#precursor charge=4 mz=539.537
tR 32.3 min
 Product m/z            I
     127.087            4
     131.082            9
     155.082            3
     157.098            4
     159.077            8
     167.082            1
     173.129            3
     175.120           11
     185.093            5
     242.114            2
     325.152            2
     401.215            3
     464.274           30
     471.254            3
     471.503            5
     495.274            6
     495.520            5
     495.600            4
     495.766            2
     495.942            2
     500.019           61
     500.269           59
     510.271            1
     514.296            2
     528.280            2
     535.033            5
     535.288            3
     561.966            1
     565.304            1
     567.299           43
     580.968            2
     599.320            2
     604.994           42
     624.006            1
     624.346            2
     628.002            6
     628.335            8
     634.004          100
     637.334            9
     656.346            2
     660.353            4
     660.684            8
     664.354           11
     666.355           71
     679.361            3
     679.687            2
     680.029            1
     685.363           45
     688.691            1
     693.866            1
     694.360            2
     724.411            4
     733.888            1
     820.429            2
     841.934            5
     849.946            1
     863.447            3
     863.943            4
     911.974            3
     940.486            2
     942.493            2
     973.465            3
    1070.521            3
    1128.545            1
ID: TGPSLSERPTSDSVARIPER
ID confidence: very strong, 99%
PTMs: none
Explained intensity: 83%
Bond coverage: 12 of 19
Protein match: Ras association domain-containing protein 8 (RASSF8, Q8NHQ8)
Measured neutral mass: 2154.119 Da
Residues whose order the peaks leave open: S6-E7, P9-T10, S11-D12, S13-R16, P18-E19
Assigned peaks:
- y1, 175.120
- y3, 401.215
- y4, 514.296
- y8^2, 464.274
- y10^2, 565.304
- y12^2, 664.354
- y13^3, 495.274
- y15^3, 567.299
- y16^3, 604.994
- y17^3, 634.004
- y18^3, 666.355
- y18^4, 500.019
- y19^3, 685.363
- b2, 159.077
- y6-NH3, 724.411
- y13-NH3^2, 733.888
- y15-NH3^2, 841.934
- b4-H2O, 325.152
- a2, 131.082
- precursor-H2O^4, 535.033
- internal GP-CO, 127.087
- internal GP, 155.082
- internal PS-CO, 157.098
- internal PS-H2O, 167.082
- internal PS, 185.093
- internal GPS, 242.114
- y18^4+i, 500.269
- precursor-H2O^4+i, 535.288

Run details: The sample derives from Homo sapiens. enzyme=trypsin. Fragmentation | HCD.